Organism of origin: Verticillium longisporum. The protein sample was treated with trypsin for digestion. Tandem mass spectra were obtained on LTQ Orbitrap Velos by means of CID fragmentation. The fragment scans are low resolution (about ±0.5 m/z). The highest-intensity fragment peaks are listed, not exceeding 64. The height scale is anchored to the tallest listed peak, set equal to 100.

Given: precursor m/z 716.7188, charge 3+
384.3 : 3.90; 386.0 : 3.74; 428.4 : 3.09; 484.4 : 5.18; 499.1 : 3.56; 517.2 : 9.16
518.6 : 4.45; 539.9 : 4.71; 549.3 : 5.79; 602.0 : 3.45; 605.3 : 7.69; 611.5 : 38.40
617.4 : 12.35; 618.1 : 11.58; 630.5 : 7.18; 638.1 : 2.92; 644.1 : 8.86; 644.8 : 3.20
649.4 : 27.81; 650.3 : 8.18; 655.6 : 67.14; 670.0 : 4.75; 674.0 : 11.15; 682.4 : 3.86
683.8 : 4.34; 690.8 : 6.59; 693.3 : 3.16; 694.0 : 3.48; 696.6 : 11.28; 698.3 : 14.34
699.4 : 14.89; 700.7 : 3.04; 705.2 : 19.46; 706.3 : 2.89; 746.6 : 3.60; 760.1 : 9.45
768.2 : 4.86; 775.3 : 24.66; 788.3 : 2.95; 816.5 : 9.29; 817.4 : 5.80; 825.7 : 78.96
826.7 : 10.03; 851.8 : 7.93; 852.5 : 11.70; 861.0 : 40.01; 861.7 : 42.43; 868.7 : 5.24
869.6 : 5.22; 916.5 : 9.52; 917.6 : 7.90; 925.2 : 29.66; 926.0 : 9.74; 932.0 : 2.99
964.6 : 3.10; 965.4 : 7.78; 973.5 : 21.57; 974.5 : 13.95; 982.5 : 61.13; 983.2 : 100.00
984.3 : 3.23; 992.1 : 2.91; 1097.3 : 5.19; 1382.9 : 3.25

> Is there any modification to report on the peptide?
No, none.

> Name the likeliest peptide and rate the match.
AIDQATTTLHEVTHLTQIR
Est. probability: 0.99
Close rivals: -

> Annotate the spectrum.
384.3 (y6^2+), 484.4 (y8^2+), 517.2 (y4 or y13^3+), 617.4 (y10^2+ or y16^3+), 630.5 (y5), 655.6 (y17^3+), 674.0 (y11^2+), 760.1 (b14^2+), 775.3 (y13^2+), 816.5 (b15^2+ or y14-H2O^2+), 825.7 (y14^2+), 861.0 (y15^2+), 925.2 (y16^2+), 973.5 (y17-H2O^2+), 982.5 (y17^2+)